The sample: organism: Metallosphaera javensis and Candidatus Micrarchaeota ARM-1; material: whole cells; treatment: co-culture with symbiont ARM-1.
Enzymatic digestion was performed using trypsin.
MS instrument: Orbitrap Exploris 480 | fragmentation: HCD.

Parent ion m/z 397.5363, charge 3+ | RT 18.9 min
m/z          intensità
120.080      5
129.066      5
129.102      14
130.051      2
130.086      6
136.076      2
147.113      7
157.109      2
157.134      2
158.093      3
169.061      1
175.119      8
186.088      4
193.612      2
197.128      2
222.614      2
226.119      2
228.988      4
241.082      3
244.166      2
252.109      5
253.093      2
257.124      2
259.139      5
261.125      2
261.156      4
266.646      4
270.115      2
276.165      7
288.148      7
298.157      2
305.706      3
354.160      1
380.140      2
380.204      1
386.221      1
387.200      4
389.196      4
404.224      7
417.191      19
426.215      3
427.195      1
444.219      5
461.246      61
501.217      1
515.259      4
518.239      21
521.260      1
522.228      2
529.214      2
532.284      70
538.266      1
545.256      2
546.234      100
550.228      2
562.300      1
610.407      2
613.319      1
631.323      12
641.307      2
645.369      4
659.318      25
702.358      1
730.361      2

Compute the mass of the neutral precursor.
1189.587 Da; that is (m/z − 1.00728) times 3.

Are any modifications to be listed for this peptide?
No.

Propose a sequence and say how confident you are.
RMEEIAGQTR (almost certain)

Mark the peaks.
ion	m/z
int(AG)	129.066
y1-H2O	157.109
y1-NH3	158.093
y1	175.119
int(GQ)	186.088
y3-H2O^2+	193.612
y4-NH3^2+	222.614
int(AGQ)	257.124
y2-NH3	259.139
y5^2+	266.646
y2	276.165
b2	288.148
y3-NH3	387.200
a3	389.196
y3	404.224
b3	417.191
y4-NH3	444.219
y4	461.246
y5-NH3	515.259
a4	518.239
y5	532.284
b4	546.234
a5	631.323
b5-H2O	641.307
y6	645.369
b5	659.318
a6	702.358
b6	730.361

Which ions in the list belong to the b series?
b2, b3, b4, b5 and b6.

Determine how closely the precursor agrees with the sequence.
That is an error of -0.2 ppm, since the calculated m/z is 397.5364.

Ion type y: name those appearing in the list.
y1, y2, y3, y4, y5 and y6.